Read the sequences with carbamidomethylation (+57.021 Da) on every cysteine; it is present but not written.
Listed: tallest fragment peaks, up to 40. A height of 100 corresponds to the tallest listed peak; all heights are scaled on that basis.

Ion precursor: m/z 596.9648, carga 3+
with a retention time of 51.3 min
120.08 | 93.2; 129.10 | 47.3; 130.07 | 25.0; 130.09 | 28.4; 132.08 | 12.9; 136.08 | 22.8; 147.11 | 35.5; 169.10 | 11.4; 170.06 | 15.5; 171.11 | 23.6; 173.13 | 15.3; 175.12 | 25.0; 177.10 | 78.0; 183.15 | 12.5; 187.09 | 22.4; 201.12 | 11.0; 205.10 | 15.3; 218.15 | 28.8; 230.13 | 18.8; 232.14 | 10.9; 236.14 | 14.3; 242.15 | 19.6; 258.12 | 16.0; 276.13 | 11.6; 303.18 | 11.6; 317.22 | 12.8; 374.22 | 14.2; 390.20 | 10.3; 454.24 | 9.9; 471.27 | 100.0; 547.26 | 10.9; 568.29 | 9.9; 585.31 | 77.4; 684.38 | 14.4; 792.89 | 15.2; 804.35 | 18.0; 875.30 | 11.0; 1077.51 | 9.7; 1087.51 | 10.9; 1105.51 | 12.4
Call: GFEGRPLSCTVNPAAGR
Assignment confidence: 0.99
Modifications: only the fixed ones
Formula: C75H121N25O24S
Theoretical neutral mass: 1787.8737 Da
Precursor error: -0.6 ppm
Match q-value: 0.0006
Measured neutral mass: 1787.873 Da
Labelled peaks: 175.12 y1; 232.14 y2; 303.18 y3; 374.22 y4; 471.27 y5; 236.14 y5^2; 585.31 y6; 684.38 y7; 792.89 y15^2; 205.10 b2; 547.26 b5; 1105.51 b10; 454.24 y5-NH3; 568.29 y6-NH3; 187.09 b2-H2O; 1087.51 b10-H2O; 177.10 a2; 1077.51 a10; 169.10 int. PA; 173.13 int. LS-CO; 201.12 int. LS; 120.08 immonium F

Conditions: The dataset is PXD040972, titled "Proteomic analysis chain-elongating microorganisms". Sample conditions: organism: Clostridium kluyveri-dominated enrichment culture; material: cell pellet; medium: mineral medium. Protein digestion was performed with trypsin. For these measurements the instrument was Q Exactive and fragmentation was done by HCD.